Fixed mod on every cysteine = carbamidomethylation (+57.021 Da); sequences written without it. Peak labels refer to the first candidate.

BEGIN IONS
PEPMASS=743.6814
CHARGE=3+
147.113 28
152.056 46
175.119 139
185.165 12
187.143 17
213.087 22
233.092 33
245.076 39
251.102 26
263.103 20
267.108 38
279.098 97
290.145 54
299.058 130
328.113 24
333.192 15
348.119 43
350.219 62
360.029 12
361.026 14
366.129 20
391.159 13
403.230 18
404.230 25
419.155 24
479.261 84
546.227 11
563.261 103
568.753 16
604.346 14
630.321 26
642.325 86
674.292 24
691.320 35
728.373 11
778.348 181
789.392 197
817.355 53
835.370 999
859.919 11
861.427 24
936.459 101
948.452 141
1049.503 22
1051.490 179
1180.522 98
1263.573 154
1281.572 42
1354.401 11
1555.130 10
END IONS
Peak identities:
m/z 175.119: y1
m/z 290.145: y2
m/z 403.230: y3
m/z 563.261: y4
m/z 691.320: y5
m/z 778.348: y6
m/z 835.370: y7
m/z 948.452: y8
m/z 1049.503: y9
m/z 350.219: b3
m/z 479.261: b4
m/z 642.325: b5
m/z 789.392: b6
m/z 936.459: b7
m/z 1051.490: b8
m/z 1180.522: b9
m/z 1281.572: b10
m/z 546.227: y4-17
m/z 674.292: y5-17
m/z 817.355: y7-18
m/z 1263.573: b10-18
m/z 185.165: a2
m/z 245.076: internal-DE
m/z 263.103: internal-FD
m/z 267.108: internal-HE
Peptide call: VIHEYFFDETIGSQCLDR (secure)
Modified residues: only the fixed ones | Intensity explained: 80% | Cleavages seen: 15 of 17 | Residues the ladder does not order: V1-H3

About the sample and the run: The sample derives from Caenorhabditis elegans. Recorded for this sample: material: whole worm lysate, RNA bait pulldown; time: gravid adult; medium: NGM plates with E. coli HB101. The digesting enzyme was trypsin. Analysis was carried out on Q Exactive. The peak lists were processed by MaxQuant, which moves fragments of known charge to their 1+ m/z.